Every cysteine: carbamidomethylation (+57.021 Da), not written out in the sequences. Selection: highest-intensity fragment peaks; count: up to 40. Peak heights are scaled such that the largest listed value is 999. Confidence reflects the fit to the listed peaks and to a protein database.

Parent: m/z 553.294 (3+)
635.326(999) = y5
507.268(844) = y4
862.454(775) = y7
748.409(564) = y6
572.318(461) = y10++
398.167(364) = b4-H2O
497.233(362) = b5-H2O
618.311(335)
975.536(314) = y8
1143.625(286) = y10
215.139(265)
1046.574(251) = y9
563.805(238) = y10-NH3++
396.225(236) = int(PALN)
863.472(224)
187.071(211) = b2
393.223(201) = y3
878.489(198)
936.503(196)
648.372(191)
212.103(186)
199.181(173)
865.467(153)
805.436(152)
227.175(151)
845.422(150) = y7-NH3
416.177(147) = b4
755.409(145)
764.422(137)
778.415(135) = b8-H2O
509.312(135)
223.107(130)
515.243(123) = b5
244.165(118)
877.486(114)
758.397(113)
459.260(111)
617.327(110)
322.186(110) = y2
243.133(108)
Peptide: GEQTVPALNLQNAFR (99%)
Elemental formula: C72H116N22O23
Calculated monoisotopic mass: 1656.8584 Da
Share of listed intensity explained: 66%
Protein match: FACT complex subunit SPT16 (SUPT16H, Q9Y5B9)
Species: Homo sapiens
Stretches of unproven order: G1-E2, Q3-T4, F14-R15

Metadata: Origin (species): Homo sapiens. Sample details: run type: fraction series; material: cell lysate tryptic digest; method: 2D SCX-RP UHPLC-MS/MS, long gradients; fraction: SCX 20 mM salt step. Method used for fragmentation: HCD.